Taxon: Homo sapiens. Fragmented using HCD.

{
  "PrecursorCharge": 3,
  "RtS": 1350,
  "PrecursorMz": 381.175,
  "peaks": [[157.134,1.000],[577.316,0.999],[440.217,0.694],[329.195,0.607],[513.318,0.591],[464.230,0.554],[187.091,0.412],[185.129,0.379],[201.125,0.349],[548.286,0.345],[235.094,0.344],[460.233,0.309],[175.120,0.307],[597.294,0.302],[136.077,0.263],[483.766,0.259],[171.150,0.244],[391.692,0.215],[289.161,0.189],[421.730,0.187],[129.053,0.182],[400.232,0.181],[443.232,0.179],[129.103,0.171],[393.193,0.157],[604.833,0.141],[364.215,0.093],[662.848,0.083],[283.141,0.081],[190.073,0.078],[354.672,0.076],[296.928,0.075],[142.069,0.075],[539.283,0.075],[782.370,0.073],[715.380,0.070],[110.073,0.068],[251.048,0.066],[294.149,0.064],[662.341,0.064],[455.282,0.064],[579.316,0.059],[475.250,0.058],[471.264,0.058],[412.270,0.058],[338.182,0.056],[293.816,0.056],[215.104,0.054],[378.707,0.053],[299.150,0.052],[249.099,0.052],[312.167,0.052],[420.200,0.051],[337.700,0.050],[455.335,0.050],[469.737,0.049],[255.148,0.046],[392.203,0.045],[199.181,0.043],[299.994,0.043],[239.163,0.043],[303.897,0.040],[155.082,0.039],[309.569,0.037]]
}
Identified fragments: [(110.073, "imm. H"), (175.120, "y1"), (235.094, "a2"), (283.141, "int(PGQ)"), (293.816, "y8^3+"), (299.150, "y5^2+"), (312.167, "y3-NH3"), (329.195, "y3"), (354.672, "y6-NH3^2+"), (391.692, "y7^2+"), (420.200, "int(PGQH)"), (440.217, "y8^2+"), (460.233, "y4"), (597.294, "y5"), (782.370, "y7")]
Best match: MMPGQHMPGR
Confidence: near certain, 99%
Modified residues: none
Elemental formula: C46H76N16O12S3
Monoisotopic mass: 1140.4991 Da
Share of listed intensity explained: 28%
Protein's organism: Homo sapiens
Observed mass: 1140.503 Da